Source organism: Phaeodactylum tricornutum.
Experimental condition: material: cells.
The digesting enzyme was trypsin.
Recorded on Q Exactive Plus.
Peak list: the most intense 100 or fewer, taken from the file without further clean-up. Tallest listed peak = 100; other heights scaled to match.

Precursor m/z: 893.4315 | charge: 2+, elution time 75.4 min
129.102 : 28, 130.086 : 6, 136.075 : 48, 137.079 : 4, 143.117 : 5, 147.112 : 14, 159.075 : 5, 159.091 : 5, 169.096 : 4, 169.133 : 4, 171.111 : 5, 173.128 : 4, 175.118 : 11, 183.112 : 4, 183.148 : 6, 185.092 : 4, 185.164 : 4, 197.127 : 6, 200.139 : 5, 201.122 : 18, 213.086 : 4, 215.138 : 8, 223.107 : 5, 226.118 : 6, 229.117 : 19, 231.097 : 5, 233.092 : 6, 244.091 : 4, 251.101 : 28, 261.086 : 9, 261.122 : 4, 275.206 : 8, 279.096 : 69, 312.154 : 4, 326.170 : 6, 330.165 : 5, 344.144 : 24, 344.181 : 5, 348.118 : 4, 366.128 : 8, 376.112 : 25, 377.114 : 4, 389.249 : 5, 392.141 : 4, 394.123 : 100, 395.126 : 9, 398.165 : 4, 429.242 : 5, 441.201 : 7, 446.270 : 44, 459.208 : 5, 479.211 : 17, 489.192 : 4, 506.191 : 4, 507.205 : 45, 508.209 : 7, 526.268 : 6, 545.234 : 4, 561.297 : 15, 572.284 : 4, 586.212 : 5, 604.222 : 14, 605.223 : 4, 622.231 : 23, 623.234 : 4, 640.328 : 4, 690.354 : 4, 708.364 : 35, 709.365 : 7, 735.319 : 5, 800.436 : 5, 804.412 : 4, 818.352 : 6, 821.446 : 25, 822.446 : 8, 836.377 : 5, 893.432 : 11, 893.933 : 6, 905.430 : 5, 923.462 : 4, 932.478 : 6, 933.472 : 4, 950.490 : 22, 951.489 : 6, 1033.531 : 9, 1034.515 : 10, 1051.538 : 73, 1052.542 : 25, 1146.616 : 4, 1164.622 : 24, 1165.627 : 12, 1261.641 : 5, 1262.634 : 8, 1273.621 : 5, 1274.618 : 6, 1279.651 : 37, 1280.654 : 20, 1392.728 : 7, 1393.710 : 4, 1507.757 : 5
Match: [+27.9949]-SYDLDITEIFDGNKK (0.80); or S[+27.9949]YDLDITEIFDGNKK (0.05)
Localization is not certain.
Measured neutral mass: 1784.848 Da
Peak labels (best match):
* 129.102 = y1-18
* 130.086 = y1-17
* 136.075 = imm(Y)
* 137.079 = imm(Y) isotope
* 147.112 = y1
* 197.127 = int(IT-18)
* 201.122 = int(DL-28)
* 213.086 = int(TE-18)
* 215.138 = int(IT)
* 229.117 = int(DL)
* 231.097 = int(TE)
* 251.101 = a2
* 261.086 = b2-18
* 275.206 = y2
* 279.096 = b2
* 312.154 = int(DIT-18)
* 326.170 = int(ITE-18)
* 330.165 = int(DIT)
* 344.144 = int(DLD)
* 344.181 = int(ITE)
* 366.128 = a3
* 376.112 = b3-18
* 377.114 = b3-18 isotope
* 389.249 = y3
* 394.123 = b3
* 395.126 = b3 isotope
* 429.242 = y4-17
* 446.270 = y4
* 459.208 = int(DITE)
* 479.211 = a4
* 489.192 = b4-18
* 507.205 = b4
* 508.209 = b4 isotope
* 526.268 = y9(2+)
* 561.297 = y5
* 604.222 = b5-18
* 605.223 = b5-18 isotope
* 622.231 = b5
* 623.234 = b5 isotope
* 640.328 = y11(2+)
* 690.354 = y6-18
* 708.364 = y6
* 709.365 = y6 isotope
* 735.319 = b6
* 818.352 = b7-18
* 821.446 = y7
* 822.446 = y7 isotope
* 893.432 = p(2+)
* 893.933 = p(2+) isotope
* 932.478 = y8-18
* 950.490 = y8
* 951.489 = y8 isotope
* 1033.531 = y9-18
* 1034.515 = y9-17
* 1051.538 = y9
* 1052.542 = y9 isotope
* 1146.616 = y10-18
* 1164.622 = y10
* 1165.627 = y10 isotope
* 1261.641 = y11-18
* 1279.651 = y11
* 1280.654 = y11 isotope
* 1392.728 = y12
* 1507.757 = y13